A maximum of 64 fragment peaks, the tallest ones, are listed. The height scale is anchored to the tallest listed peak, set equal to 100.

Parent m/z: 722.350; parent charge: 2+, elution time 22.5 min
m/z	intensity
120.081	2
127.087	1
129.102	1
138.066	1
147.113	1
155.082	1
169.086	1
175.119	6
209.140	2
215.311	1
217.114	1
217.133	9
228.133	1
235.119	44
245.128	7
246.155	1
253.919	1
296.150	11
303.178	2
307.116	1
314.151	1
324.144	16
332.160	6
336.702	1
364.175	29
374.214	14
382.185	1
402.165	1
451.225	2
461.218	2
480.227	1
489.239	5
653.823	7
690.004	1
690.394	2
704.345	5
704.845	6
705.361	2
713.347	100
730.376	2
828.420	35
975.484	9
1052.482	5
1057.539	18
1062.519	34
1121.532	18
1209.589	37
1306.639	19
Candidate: HPFSFPLEN[Deamidated]QAR, 0.90
PTMs: deamidation on N9
Elemental formula: C66H94N18O19
Monoisotopic mass: 1442.6943 Da
Share of listed intensity explained: 78%
Organism: Homo sapiens
Precursor neutral mass: 1442.685 Da
Order not fixed by the main ion series: L7-E8
Explained peaks: 175.119 (y1); 246.155 (y2); 374.214 (y3); 489.239 (y4); 828.420 (y7); 975.484 (y8); 1062.519 (y9); 1209.589 (y10); 1306.639 (y11); 653.823 (y11(2+)); 235.119 (b2); 382.185 (b3); 713.347 (b6); 364.175 (b3-18); 1052.482 (b9-18); 217.133 (internal PF-28); 245.128 (internal PF); 314.151 (internal PFS-18); 332.160 (internal PFS); 120.081 (imm F)

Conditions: Sample organism: Homo sapiens. Sample conditions: run type: fraction series; strain: HEK293; material: cells; fraction: 16. The enzyme used for digestion was trypsin. Frag. method: HCD.